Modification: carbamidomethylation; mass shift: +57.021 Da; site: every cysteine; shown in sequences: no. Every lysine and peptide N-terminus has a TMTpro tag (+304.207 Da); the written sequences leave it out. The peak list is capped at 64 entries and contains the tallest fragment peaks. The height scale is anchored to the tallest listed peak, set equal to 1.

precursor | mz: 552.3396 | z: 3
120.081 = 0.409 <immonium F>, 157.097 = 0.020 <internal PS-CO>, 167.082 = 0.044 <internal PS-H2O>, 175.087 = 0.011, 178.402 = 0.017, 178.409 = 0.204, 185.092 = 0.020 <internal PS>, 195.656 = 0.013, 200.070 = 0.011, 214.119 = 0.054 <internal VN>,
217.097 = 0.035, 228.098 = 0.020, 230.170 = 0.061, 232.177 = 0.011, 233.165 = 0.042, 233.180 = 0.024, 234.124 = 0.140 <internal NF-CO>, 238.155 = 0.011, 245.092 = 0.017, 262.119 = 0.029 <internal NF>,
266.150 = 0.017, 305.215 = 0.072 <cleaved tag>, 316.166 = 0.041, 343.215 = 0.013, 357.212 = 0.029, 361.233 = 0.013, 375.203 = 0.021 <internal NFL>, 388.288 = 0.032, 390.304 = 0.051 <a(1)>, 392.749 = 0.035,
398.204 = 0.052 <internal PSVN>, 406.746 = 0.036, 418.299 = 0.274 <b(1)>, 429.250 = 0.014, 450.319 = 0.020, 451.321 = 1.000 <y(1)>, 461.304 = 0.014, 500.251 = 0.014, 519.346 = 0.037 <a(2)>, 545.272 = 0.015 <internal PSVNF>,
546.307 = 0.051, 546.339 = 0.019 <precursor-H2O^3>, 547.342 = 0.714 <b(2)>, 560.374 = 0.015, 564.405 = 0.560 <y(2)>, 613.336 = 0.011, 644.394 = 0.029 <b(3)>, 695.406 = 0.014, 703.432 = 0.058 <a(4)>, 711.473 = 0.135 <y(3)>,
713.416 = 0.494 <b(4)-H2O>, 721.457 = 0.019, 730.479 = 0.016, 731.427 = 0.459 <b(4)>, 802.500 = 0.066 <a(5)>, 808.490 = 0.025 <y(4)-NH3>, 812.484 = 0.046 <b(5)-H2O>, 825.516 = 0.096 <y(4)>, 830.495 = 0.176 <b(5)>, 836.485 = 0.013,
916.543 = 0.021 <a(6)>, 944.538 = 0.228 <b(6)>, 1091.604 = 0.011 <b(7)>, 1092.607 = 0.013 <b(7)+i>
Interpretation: IEPSVNFLK, firm
Chemical formula: C65[13C]14H129N13[15N]4O20 | Theoretical neutral mass: 1653.9951 Da | Error: +1.1 ppm | Cleavages seen: 8 of 8 | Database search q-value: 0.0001 | Protein: Vesicular integral-membrane protein VIP36 (LMAN2, Q12907) | Organism: Homo sapiens

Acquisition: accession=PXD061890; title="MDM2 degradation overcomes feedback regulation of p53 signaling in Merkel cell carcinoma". The sample originates from Homo sapiens. Cleavage enzyme: trypsin. The instrument in this experiment was Orbitrap Fusion Lumos; ions were fragmented by HCD.